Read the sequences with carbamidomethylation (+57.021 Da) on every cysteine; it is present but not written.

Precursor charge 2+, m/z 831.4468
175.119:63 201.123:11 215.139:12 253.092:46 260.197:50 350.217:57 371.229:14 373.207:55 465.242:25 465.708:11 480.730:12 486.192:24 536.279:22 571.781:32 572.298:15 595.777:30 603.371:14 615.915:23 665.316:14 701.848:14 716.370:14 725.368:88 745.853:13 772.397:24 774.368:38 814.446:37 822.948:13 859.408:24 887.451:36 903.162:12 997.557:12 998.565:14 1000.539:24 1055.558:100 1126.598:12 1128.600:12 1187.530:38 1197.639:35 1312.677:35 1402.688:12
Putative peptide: VLHDAEGHTVTIELK
Confidence: 0.99
Alternatives: none in contention
Modified residues: none
Chemical formula: C73H120N20O24
Calculated mass: 1660.8784 Da
Precursor mass error: +0.4 ppm
Share of listed intensity explained: 51%
Cleavages seen: 9 of 14
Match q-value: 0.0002
Assignments: 201.12 int(TV), 215.14 int(TI), 253.09 int(HD), 260.20 y2, 350.22 b3, 371.23 y3-H2O, 465.24 b4, 480.73 b9 2+, 536.28 b5, 571.78 b11-H2O 2+, 603.37 y5, 665.32 b6, 701.85 b13 2+, 716.37 y13-H2O 2+, 725.37 y13 2+, 822.95 p-NH3 2+, 859.41 b8, 997.56 y9, 998.57 y9 13C, 1126.60 y10, 1197.64 y11, 1312.68 y12, 1402.69 b13

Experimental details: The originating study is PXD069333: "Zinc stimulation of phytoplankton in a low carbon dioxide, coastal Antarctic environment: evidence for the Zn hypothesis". Experimental condition: organism: marine phytoplankton community (marine metagenome); material: seawater particulate biomass on GFF filter; setting: coastal Antarctic surface ocean, shipboard incubation. The digesting enzyme was trypsin. Note that the instrument was Orbitrap Fusion.